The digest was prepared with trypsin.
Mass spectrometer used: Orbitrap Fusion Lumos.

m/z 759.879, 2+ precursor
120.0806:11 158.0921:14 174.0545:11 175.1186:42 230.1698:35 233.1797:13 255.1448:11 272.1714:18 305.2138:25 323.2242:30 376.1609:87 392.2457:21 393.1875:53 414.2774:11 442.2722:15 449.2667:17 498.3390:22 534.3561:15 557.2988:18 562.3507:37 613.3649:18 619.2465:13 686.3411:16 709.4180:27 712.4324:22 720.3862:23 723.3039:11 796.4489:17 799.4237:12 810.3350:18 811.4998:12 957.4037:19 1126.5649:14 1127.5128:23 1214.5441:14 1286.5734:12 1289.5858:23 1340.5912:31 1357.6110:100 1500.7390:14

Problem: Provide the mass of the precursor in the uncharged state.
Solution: 1517.743 Da, found by subtracting 1.00728 from the m/z and multiplying the difference by 2.

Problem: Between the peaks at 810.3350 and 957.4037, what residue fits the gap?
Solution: The gap is 147.0687, which matches phenylalanine (F), residue mass 147.0684.

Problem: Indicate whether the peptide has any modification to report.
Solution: Yes, modified as follows: a TMTpro tag on the N-terminus and dioxidation on W9.

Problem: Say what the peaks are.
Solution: 175.12 (y1); 393.19 (y2); 723.30 (y5); 810.34 (y6); 957.40 (y7); 1127.51 (y9); 392.25 (b1); 449.27 (b2); 562.35 (b3); 709.42 (b4); 796.45 (b5); 1126.56 (b8); 158.09 (y1-17); 376.16 (y2-17); 619.25 (y4-17); 534.36 (a3); 120.08 (Imm-F); 305.21 (whole tag)

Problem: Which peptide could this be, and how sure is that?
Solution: [TMTpro]-SGLFSSNEW[Dioxidation]R (strong)

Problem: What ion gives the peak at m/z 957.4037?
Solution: The peak at m/z 957.4037 is assigned to y7, which represents the last 7 residues (FSSNEWR), charge 1+.

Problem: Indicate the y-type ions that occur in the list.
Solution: y1, y2, y5, y6, y7 and y9.